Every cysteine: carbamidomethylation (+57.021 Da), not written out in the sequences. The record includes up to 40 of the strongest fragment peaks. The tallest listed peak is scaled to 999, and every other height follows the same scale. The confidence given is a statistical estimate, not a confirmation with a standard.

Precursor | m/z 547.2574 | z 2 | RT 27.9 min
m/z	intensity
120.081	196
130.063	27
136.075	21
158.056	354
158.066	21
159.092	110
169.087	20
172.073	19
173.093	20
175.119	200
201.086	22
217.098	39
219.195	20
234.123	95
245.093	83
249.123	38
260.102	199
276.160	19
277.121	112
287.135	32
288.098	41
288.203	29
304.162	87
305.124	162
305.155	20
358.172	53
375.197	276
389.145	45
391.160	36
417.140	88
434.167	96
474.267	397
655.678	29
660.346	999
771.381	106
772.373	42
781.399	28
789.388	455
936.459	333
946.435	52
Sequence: [Carbamyl]-NFEWVAER [confident, 99%]
Monoisotopic mass: 1092.4989 Da; Precursor error: +1.3 ppm; Matched intensity: 84%; Cleavages seen: 7 of 7; Organism: Homo sapiens; Residues the ladder does not order: none
Fragment assignments: {"660.346": "y5", "789.388": "y6", "474.267": "y4", "158.056": "b1", "936.459": "y7", "375.197": "y3", "175.119": "y1", "120.081": "imm. F", "305.124": "b2", "277.121": "internal FE", "159.092": "imm. W", "771.381": "y6-H2O", "434.167": "b3", "417.140": "b3-NH3", "304.162": "y2", "358.172": "y3-NH3", "288.098": "b2-NH3", "249.123": "internal FE-CO", "287.135": "y2-NH3", "130.063": "a1", "201.086": "internal AE", "173.093": "internal AE-CO"}

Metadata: The sample originates from Homo sapiens. Recorded for this sample: run type: fraction series; strain: HEK293; material: cells; fraction: 03. Protease for the digest: trypsin. Fragmentation used: HCD.